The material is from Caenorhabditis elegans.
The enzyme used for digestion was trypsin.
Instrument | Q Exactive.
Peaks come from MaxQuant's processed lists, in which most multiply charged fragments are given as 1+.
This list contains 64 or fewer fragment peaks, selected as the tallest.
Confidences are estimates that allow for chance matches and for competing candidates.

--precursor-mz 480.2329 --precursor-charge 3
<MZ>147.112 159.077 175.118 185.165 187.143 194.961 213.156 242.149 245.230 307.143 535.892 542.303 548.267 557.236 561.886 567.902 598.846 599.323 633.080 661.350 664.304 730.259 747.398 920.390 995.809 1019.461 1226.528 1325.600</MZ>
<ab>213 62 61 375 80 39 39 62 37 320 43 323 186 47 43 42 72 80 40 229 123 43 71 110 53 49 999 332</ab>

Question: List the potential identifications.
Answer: IVLRMEC(cam)TEC(cam)K
Estimated probability: 95%
Other contenders: none close

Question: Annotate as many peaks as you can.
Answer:
m/z 147.112: y1
m/z 307.143: y2
m/z 1226.528: y9
m/z 1325.600: y10
m/z 213.156: b2
m/z 185.165: a2